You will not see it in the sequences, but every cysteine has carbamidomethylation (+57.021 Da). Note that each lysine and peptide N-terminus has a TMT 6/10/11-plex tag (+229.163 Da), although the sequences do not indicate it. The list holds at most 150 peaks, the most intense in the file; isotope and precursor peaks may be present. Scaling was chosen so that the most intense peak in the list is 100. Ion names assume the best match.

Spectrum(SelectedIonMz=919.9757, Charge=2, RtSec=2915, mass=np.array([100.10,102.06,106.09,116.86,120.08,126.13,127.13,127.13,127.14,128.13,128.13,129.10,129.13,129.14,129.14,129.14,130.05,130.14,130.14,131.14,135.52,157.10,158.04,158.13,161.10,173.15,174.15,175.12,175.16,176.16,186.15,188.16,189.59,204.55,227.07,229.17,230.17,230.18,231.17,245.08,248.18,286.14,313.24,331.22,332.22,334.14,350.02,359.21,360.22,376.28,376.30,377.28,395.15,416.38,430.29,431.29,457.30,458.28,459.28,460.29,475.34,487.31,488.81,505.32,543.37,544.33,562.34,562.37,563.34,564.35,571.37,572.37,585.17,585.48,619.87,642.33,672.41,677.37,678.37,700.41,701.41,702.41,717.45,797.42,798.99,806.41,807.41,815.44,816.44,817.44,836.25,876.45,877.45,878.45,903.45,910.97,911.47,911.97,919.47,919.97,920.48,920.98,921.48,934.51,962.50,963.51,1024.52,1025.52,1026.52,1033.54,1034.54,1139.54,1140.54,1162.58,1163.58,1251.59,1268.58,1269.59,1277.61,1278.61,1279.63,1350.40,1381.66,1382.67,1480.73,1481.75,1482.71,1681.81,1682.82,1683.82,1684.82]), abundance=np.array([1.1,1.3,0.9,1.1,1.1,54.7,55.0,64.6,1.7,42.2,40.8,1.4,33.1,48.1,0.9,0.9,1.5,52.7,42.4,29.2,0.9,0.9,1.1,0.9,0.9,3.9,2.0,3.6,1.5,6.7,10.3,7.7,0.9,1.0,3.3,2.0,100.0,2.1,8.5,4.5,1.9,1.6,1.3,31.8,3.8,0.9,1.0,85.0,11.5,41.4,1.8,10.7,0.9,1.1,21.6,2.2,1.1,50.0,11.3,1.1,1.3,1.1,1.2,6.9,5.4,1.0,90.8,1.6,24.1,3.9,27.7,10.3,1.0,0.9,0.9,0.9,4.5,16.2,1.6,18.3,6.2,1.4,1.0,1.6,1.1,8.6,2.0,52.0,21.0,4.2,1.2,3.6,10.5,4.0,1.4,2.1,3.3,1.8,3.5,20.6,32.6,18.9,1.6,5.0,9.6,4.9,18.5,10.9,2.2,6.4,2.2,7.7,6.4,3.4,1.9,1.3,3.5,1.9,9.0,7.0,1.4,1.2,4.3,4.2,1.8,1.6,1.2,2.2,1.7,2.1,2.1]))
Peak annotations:
mz,ion
376.28,y1
505.32,y2
562.34,y3
677.37,y4
806.41,y5
877.45,y6
1024.52,y7
1139.54,y8
1268.58,y9
1381.66,y10
1480.73,y11
359.21,b1
458.28,b2
571.37,b3
700.41,b4
815.44,b5
962.50,b6
1033.54,b7
1162.58,b8
1277.61,b9
487.31,y2-18
544.33,y3-18
797.42,b5-18
331.22,a1
430.29,a2
543.37,a3
672.41,a4
934.51,a6
910.97,precursor-18(2+)
911.47,precursor-17(2+)
919.97,precursor(2+)
227.07,int. ED-18
245.08,int. ED
334.14,int. DFA
102.06,E immonium
120.08,F immonium
230.17,cleaved tag
126.13,tag reporter
127.13,tag reporter
127.13,tag reporter
127.14,tag reporter
128.13,tag reporter
128.13,tag reporter
129.13,tag reporter
129.14,tag reporter
129.14,tag reporter
129.14,tag reporter
130.14,tag reporter
130.14,tag reporter
131.14,tag reporter
231.17,cleaved tag isotope
332.22,a1 isotope
360.22,b1 isotope
377.28,y1 isotope
431.29,a2 isotope
459.28,b2 isotope
460.29,b2 2nd isotope
563.34,y3 isotope
564.35,y3 2nd isotope
572.37,b3 isotope
678.37,y4 isotope
701.41,b4 isotope
702.41,b4 2nd isotope
807.41,y5 isotope
816.44,b5 isotope
817.44,b5 2nd isotope
878.45,y6 isotope
911.97,precursor-17(2+) isotope
920.48,precursor(2+) isotope
920.98,precursor(2+) 2nd isotope
921.48,precursor(2+) 3rd isotope
963.51,b6 isotope
1025.52,y7 isotope
1026.52,y7 2nd isotope
1034.54,b7 isotope
1140.54,y8 isotope
1163.58,b8 isotope
1269.59,y9 isotope
1278.61,b9 isotope
1279.63,b9 2nd isotope
1382.67,y10 isotope
Proposed sequence: EVLEDFAEDGEK
Probability: 0.99
Chemical formula: C75[13C]8H129N15[15N]2O29
Calculated monoisotopic mass: 1837.9351 Da
Bond coverage: 11 of 11
Precursor neutral mass: 1837.937 Da
Order taken from the database: none

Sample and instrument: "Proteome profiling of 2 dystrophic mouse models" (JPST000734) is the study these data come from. Sample organism: Mus musculus. The sample: strain: C57BL/6 background; material: tibialis anterior muscle; health: mixed: healthy and Duchenne muscular dystrophy models; time: 80 weeks of age; multiplexed genotypes: wild type, mdx, mdx52 (3 mice each); fraction: IEF fraction 07. Digestion enzyme: trypsin. Fragmentation by HCD; spectra measured on Q Exactive.